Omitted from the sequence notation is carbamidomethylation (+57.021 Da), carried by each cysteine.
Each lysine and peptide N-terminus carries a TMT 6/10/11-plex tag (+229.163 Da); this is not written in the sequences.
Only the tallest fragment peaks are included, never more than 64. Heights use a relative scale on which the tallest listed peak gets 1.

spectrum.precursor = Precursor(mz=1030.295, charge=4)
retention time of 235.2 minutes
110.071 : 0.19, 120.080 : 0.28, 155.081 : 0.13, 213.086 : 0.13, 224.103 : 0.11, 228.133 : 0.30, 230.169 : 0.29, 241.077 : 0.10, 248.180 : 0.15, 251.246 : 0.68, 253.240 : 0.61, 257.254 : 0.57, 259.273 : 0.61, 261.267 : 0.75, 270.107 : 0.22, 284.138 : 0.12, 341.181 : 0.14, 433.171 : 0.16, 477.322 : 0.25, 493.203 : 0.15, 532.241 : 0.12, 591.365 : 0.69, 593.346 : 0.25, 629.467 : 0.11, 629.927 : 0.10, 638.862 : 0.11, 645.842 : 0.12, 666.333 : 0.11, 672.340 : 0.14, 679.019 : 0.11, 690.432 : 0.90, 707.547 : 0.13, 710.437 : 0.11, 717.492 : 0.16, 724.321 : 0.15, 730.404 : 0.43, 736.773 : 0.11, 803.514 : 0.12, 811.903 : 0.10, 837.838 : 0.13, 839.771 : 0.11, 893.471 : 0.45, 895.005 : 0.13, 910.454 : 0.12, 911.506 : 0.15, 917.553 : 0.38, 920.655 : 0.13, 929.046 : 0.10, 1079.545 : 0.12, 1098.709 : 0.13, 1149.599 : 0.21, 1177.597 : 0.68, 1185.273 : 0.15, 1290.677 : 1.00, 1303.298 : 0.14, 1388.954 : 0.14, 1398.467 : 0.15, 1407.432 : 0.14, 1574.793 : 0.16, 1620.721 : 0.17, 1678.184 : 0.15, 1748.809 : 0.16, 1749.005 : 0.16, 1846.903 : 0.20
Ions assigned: [(477.322, "y2 +TK"), (591.365, "y3 +N"), (690.432, "y4 +V"), (803.514, "y5 +I"), (917.553, "y6 +N"), (593.346, "b3 +SIY"), (730.404, "b4 +H"), (893.471, "b5 +Y"), (1177.597, "b7 +HF"), (1290.677, "b8 +L"), (645.842, "b8^2"), (1149.599, "a7"), (270.107, "PGD internal"), (341.181, "PGSV internal"), (433.171, "PDYG internal"), (532.241, "PDYGV internal"), (110.071, "imm(H)"), (120.080, "imm(F)"), (230.169, "tag ion")]
ID: SIYHYHFLPWPDYGVPGDPGSVLNFLNIVNTK (0.90)
Mods: only the fixed ones
Cleavages seen: 10 of 31
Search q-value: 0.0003

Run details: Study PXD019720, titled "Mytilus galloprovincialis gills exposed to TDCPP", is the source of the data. Species: Mytilus galloprovincialis. The sample: run type: fraction series; material: gills; mixed conditions: control, solvent control (acetone) and TDCPP 10 µg/L at 7 and 28 days; extract: high pH reversed-phase peptide fraction; fraction: fraction 8. Digestion protease: trypsin. These spectra were measured on LTQ Orbitrap Elite.